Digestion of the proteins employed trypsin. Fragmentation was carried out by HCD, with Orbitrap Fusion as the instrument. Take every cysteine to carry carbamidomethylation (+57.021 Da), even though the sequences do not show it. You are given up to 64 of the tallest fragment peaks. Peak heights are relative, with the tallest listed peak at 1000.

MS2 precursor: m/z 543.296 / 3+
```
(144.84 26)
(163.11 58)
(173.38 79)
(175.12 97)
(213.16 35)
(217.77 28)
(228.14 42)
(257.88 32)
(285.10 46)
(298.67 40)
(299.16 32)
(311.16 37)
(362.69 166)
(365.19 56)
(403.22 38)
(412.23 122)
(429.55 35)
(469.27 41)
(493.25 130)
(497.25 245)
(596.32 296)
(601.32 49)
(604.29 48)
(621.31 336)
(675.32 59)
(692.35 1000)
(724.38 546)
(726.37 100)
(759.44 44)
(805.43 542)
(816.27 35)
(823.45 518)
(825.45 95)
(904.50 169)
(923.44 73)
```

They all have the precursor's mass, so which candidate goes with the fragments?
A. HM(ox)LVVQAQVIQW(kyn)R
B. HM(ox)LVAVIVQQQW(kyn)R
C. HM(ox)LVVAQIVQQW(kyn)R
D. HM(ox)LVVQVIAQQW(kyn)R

Answer: D

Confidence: 0.85
Marked peaks: y1 = 175.12, LV internal = 213.16, VQ internal = 228.14, b2 = 285.10, b5 2+ = 298.67, y4 2+ = 311.16, b6 2+ = 362.69, y2 = 365.19, y6 2+ = 403.22, b7 2+ = 412.23, y3 = 493.25, b4 = 497.25, b5 = 596.32, y4-NH3 = 604.29, y4 = 621.31, y5-NH3 = 675.32, y5 = 692.35, b6 = 724.38, y6 = 805.43, b7 = 823.45, y7 = 904.50